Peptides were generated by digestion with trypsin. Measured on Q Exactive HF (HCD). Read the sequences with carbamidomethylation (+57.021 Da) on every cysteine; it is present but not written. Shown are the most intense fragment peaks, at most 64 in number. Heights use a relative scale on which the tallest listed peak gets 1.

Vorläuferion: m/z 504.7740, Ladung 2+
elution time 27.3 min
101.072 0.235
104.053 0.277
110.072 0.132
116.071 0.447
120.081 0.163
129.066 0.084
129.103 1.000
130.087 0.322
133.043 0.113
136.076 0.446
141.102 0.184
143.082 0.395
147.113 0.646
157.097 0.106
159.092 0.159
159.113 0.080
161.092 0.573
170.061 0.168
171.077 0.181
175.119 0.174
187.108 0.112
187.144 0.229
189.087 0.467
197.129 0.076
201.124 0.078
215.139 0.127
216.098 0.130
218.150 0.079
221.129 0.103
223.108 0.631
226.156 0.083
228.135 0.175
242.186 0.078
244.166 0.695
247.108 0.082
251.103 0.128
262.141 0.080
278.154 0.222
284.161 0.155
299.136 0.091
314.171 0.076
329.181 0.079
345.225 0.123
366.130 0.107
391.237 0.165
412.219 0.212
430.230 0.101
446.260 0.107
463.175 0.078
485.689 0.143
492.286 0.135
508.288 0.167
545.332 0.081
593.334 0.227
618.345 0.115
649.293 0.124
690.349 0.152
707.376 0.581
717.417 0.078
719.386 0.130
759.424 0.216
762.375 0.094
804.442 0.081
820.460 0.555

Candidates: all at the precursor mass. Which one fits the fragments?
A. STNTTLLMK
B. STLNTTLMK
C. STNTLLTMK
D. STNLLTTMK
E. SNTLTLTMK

B
The b and y ions that match come to 5 for A, 8 for B, 5 for C, 5 for D and 4 for E.

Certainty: 99%
Marked peaks: 104.05 = imm(M), 129.10 = y1-18, 130.09 = y1-17, 147.11 = y1, 161.09 = a2, 171.08 = b2-18, 189.09 = b2, 278.15 = y2, 284.16 = b3-18, 329.18 = TLN internal, 391.24 = y3, 430.23 = TLNT internal, 492.29 = y4, 593.33 = y5, 690.35 = y6-17, 707.38 = y6, 820.46 = y7